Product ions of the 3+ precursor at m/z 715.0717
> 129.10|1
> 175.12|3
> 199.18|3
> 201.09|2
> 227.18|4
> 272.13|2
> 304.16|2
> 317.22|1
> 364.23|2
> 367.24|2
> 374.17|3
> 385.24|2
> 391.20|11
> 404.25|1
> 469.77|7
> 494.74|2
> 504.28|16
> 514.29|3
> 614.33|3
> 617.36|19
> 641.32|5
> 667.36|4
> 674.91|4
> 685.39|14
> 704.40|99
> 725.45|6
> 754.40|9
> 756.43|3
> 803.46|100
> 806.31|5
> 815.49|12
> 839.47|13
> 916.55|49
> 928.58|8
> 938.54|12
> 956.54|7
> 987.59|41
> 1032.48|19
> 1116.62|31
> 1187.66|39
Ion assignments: 175.12 y_1; 304.16 y_2; 391.20 y_3; 504.28 y_4; 617.36 y_5; 704.40 y_6; 803.46 y_7; 916.55 y_8; 987.59 y_9; 1116.62 y_10; 1187.66 y_11; 227.18 b_2; 385.24 b_4; 685.39 b_7; 756.43 b_8; 956.54 b_10; 374.17 y_3-NH3; 367.24 b_4-H2O; 839.47 b_9-H2O; 938.54 b_10-H2O; 199.18 a_2; 201.09 internal AE; 272.13 internal AEA
Proposed peptide: LLASTQAATVAEALVSLLSER
Probability: 99%
Modifications: none
Mass error: +1.7 ppm
Matched intensity: 84%
Backbone bonds with an ion: 15 of 20
Taxon: Toxoplasma gondii
Observed mass: 2142.193 Da
Order not shown by the fragments: A3-S4, T5-A7, T9-V10

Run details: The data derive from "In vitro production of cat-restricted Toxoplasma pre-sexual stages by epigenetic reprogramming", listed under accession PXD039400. The study's record names Homo sapiens and Toxoplasma gondii RH. Digest: trypsin. Instrument for these spectra: Q Exactive HF.